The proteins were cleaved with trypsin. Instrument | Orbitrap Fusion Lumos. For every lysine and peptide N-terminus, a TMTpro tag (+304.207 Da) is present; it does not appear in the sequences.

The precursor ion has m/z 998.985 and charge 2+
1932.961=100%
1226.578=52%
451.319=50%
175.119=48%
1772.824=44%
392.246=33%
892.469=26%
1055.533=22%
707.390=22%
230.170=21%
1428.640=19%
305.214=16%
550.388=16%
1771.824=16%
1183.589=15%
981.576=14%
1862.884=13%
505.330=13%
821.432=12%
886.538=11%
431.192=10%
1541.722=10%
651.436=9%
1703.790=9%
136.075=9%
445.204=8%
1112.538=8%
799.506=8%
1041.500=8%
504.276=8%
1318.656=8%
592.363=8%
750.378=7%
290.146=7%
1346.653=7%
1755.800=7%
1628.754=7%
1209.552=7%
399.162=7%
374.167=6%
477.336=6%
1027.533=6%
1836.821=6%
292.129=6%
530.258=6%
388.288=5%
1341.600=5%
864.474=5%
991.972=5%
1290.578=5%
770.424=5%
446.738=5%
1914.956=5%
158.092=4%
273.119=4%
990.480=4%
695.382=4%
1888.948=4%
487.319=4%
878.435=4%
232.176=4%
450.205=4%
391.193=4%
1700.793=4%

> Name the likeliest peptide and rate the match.
SISDNAYQYM(ox)LTDR
Confidence in the match: 99%

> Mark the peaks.
y_10-CH4SO at 1226.578 | y_1 at 175.119 | b_1 at 392.246 | b_6 at 892.469 | b_7 at 1055.533 | b_4 at 707.390 | y_12-CH4SO at 1428.640 | intact tag at 305.214 | b_8 at 1183.589 | b_2 at 505.330 | b_5 at 821.432 | y_13-CH4SO at 1541.722 | immonium Y at 136.075 | y_9-CH4SO at 1112.538 | y_8-CH4SO at 1041.500 | y_4 at 504.276 | a_9 at 1318.656 | b_3 at 592.363 | y_6-CH4SO at 750.378 | y_2 at 290.146 | b_9 at 1346.653 | y_3-NH3 at 374.167 | a_2 at 477.336 | a_7 at 1027.533 | y_11-CH4SO at 1341.600 | a_6 at 864.474 | y_10 at 1290.578 | y_1-NH3 at 158.092 | y_2-NH3 at 273.119 | b_2-H2O at 487.319 | y_7-CH4SO at 878.435 | y_3 at 391.193

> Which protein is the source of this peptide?
Myosin-6 (Myh6, Q02566), residues 156 to 169; it is shared, with other genes numbering 1.

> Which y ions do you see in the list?
y1, y2, y3, y4 and y10.

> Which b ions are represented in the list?
b1, b2, b3, b4, b5, b6, b7, b8 and b9.

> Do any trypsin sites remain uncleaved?
No missed sites.